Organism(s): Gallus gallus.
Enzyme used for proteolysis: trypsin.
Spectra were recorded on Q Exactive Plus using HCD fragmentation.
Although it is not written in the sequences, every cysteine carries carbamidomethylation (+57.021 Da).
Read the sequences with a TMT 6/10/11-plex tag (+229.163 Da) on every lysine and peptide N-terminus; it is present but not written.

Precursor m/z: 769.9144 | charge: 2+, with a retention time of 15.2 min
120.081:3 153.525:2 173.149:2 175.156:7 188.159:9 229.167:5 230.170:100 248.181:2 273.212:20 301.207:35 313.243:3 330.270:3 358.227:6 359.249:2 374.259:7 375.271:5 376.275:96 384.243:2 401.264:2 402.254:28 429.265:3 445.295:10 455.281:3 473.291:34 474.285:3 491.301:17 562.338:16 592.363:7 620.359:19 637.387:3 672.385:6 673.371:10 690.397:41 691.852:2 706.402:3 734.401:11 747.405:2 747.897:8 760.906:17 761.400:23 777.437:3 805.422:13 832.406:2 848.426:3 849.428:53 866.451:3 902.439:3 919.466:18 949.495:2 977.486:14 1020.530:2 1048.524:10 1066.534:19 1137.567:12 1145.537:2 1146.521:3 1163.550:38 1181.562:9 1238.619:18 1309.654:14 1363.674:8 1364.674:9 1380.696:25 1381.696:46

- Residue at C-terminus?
  Residue: lysine (K).

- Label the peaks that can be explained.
  y1 376.275 | y2 491.301 | y3 562.338 | y4 690.397 | y5 805.422 | y6 919.466 | y7 1066.534 | y8 1137.567 | y9 1238.619 | b1 301.207 | b2 402.254 | b3 473.291 | b4 620.359 | b5 734.401 | b6 849.428 | b7 977.486 | b8 1048.524 | b9 1163.550 | y1-NH3 359.249 | y4-H2O 672.385 | y4-NH3 673.371 | y6-NH3 902.439 | b2-H2O 384.243 | b3-H2O 455.281 | b6-NH3 832.406 | b9-H2O 1145.537 | b9-NH3 1146.521 | a1 273.212 | a2 374.259 | a3 445.295 | a4 592.363 | a5 706.402 | a7 949.495 | a8 1020.530 | p-H2O 2+ 760.906 | p-NH3 2+ 761.400 | imm. F 120.081 | whole tag 230.170

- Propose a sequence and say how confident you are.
  ATAFNDQADK (99%)